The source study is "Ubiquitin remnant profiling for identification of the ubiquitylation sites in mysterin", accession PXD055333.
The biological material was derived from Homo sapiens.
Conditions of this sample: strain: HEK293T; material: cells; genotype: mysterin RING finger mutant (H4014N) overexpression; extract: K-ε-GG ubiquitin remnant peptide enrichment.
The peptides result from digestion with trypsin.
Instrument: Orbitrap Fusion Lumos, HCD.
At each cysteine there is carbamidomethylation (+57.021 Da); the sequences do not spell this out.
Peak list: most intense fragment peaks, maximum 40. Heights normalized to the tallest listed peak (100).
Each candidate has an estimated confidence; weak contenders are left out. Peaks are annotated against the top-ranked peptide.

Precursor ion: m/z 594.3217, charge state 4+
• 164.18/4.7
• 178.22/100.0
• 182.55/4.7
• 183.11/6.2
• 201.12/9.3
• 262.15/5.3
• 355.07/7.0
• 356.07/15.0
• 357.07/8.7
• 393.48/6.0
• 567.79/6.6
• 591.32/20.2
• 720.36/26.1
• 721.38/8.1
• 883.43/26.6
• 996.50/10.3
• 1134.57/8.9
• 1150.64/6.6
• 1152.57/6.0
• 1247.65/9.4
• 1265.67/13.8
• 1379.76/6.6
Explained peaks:
| m/z | ion |
|---|---|
| 262.15 | y2 +SR |
| 591.32 | y4 +SK[+114.0429] |
| 720.36 | y5 +E |
| 883.43 | y6 +Y |
| 996.50 | y7 +L |
| 1265.67 | b12 |
| 1134.57 | b11-H2O |
| 567.79 | b11-H2O^2 |
| 1247.65 | b12-H2O |
| 201.12 | a2 |
Possible sequences:
1. LDTDGIHLLSSLLLYESK[+114.0429]SR	0.90
Modified residues: a diglycine remnant of ubiquitin on K18
Calculated mass: 2373.2540 Da
Intensity explained: 43%
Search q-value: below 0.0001
From protein: Cyclin-dependent kinase 18 (CDK18, Q07002)
Residues: 394-413
Residues whose order the peaks leave open: L1-L12, S17-K18, S19-R20